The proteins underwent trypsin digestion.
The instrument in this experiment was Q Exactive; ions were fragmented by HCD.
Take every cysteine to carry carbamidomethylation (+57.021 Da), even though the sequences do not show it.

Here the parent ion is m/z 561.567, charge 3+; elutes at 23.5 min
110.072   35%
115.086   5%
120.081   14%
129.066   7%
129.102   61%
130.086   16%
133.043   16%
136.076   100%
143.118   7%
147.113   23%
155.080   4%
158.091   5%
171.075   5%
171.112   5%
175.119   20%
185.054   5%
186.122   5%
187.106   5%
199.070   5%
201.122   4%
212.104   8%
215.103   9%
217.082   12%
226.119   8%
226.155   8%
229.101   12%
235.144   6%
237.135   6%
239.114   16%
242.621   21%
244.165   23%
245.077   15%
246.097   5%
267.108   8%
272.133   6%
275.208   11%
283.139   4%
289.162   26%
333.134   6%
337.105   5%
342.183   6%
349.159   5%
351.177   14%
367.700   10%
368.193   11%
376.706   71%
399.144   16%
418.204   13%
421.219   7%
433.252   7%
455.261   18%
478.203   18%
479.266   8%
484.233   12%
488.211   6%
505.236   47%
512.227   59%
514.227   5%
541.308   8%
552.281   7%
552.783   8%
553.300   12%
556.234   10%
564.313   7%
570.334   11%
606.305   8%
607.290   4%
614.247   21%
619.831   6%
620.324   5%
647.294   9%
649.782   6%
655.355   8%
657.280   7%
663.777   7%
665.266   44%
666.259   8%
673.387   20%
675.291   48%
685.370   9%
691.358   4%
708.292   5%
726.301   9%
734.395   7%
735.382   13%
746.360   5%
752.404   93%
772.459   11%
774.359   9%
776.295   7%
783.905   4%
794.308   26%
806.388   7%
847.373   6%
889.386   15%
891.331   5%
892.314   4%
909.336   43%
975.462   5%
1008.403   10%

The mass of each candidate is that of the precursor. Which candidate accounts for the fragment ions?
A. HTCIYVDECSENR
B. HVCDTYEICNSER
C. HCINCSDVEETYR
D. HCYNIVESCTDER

Candidate A. Count the b and y ions that match: 15 for A, 6 for B, 2 for C and 1 for D.

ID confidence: 99%
Peaks accounted for: 175.12 = y1 +R, 289.16 = y2 +N, 418.20 = y3 +E, 505.24 = y4 +S, 665.27 = y5 +C, 333.13 = y5 2+, 794.31 = y6 +E, 909.34 = y7 +D, 1008.40 = y8 +V, 239.11 = b2 +HT, 399.14 = b3 +C, 512.23 = b4 +I, 675.29 = b5 +Y, 774.36 = b6 +V, 889.39 = b7 +D, 158.09 = y1-NH3, 272.13 = y2-NH3, 488.21 = y4-NH3, 776.30 = y6-H2O, 891.33 = y7-H2O, 892.31 = y7-NH3, 657.28 = b5-H2O, 484.23 = a4, 647.29 = a5, 746.36 = a6, 110.07 = immonium H, 133.04 = immonium C(cam), 136.08 = immonium Y